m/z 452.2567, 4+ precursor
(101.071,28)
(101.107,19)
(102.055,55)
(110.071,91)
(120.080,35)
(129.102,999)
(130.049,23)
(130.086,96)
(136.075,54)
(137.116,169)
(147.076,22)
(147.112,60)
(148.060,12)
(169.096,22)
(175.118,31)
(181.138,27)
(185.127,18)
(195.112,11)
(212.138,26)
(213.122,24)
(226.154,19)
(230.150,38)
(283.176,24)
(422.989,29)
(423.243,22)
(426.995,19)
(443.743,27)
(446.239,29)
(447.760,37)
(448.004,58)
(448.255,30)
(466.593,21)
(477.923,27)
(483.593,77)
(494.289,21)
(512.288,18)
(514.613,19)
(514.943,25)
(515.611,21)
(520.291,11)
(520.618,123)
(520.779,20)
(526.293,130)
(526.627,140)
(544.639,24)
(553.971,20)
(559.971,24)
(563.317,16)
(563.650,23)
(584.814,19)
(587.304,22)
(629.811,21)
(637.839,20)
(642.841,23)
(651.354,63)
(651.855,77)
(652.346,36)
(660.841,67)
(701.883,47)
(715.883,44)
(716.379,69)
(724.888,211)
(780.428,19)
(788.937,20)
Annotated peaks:
ion	m/z
Q immonium	101.071
K immonium	101.107
H immonium	110.071
F immonium	120.080
y1-H2O	129.102
y1-NH3	130.086
Y immonium	136.075
y1	147.112
b2-H2O	212.138
b2-NH3	213.122
b2	230.150
y4++	283.176
y13++++	426.995
parent-NH3++++	448.004
parent-NH3++++ M+1	448.255
b11+++	466.593
y11+++	483.593
y12+++	526.293
y12+++ M+1	526.627
b13+++	553.971
y10-NH3++	642.841
y10++	651.354
y10++ M+1	651.855
y11-H2O++	715.883
y11-NH3++	716.379
y11++	724.888
y12-NH3++	780.428
y12++	788.937
Leading candidate: TKKFIRHQSDRYVK (0.90)
Formula: C81H132N26O21
Error: -4.6 ppm
Explained intensity: 68%
Cleavages seen: 7 of 13
Observed mass: 1804.998 Da
Order not fixed by the main ion series: I5-D10, Y12-V13

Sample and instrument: Sample from Homo sapiens. The proteins were cleaved with trypsin. Acquired with HCD fragmentation.